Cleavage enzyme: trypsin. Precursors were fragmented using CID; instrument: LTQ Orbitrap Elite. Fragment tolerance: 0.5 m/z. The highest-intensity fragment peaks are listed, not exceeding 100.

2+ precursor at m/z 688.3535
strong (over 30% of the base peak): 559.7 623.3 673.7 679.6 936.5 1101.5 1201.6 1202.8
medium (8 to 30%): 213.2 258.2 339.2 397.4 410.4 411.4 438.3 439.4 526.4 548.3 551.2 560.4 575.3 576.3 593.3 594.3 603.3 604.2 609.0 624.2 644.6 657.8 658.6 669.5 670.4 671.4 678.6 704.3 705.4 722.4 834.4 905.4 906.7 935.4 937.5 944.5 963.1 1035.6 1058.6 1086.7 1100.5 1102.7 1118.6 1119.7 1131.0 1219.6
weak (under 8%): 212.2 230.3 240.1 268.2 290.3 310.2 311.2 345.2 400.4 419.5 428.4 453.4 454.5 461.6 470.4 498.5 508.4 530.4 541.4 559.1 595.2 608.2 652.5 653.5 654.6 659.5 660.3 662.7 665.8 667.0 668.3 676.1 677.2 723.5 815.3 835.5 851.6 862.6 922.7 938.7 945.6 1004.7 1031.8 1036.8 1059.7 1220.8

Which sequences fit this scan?
[Carbamidomethyl]-LSPVAEEFRDR
Conf.: 85%
Other candidates: other (prob. 15%)

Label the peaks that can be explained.
b2-H2O = 240.1 | b2 = 258.2 | y2 = 290.3 | y3-H2O = 428.4 | b4 = 454.5 | y9^2 = 559.7 | y4-H2O = 575.3 | y4-H2O iso1 = 576.3 | y4 = 593.3 | y10^2 = 603.3 | precursor-H2O^2 = 679.6 | y5-H2O = 704.3 | y5-NH3 = 705.4 | y5 = 722.4 | y5 iso1 = 723.5 | y6-NH3 = 834.4 | y6-NH3 iso1 = 835.5 | y7-NH3 = 905.4 | b9 = 1086.7 | y9-H2O = 1100.5 | y9-NH3 = 1101.5 | y9-NH3 iso1 = 1102.7 | y9 = 1118.6 | y9 iso1 = 1119.7 | b10 = 1201.6 | b10 iso1 = 1202.8

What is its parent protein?
Apolipoprotein A-I (Apoa1, Q00623), residues 164 to 174.

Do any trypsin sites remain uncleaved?
1: after R9.

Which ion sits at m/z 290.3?
The ion y2 accounts for m/z 290.3: the last 2 residues (DR), charge 1+.

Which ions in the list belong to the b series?
b2, b4, b9 and b10.